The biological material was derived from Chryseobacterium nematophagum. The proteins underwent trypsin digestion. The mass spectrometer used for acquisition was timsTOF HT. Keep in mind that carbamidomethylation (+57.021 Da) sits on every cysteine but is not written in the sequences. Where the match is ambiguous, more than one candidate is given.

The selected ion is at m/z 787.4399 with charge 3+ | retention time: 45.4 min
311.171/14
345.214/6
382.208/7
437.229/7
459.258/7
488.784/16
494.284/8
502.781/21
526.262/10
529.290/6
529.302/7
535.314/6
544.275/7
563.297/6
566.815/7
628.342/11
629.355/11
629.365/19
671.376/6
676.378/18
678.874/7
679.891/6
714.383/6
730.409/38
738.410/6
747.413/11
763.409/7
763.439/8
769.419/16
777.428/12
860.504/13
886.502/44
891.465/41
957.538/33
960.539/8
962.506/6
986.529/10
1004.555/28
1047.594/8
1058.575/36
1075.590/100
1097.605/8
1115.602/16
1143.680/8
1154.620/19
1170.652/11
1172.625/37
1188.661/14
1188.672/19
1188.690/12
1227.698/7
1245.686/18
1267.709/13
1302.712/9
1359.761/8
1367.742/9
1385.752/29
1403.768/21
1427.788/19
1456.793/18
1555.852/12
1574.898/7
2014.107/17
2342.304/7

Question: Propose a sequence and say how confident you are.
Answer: NTLPHLSQLALGGTAVGTGLNTPK
Confidence: 99%

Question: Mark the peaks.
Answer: 1075.590 b10 | 886.502 y9 | 891.465 b8 | 730.409 y7 | 1172.625 y13 | 1058.575 y11 | 957.538 y10 | 1385.752 b14-H2O | 1004.555 b9 | 1403.768 b14 | 502.781 b9 2+ | 1188.672 b11 | 1154.620 y13-H2O | 629.365 y6 | 1456.793 b15-H2O | 1245.686 b12 | 676.378 b6 | 2014.107 y21-H2O | 769.419 y8-H2O | 1115.602 y12 | 311.171 b3-H2O | 1267.709 y14-H2O | 1555.852 b16-H2O | 1170.652 b11-H2O | 986.529 b9-H2O | 1302.712 b13 | 1047.594 a10 | 1097.605 y12-H2O | 763.409 b7 | 437.229 b8-H2O 2+ | 459.258 y4 | 382.208 b7 2+ | 678.874 y15 2+ | 1227.698 b12-H2O | 345.214 y3 | 529.290 b10-H2O 2+ | 563.297 b5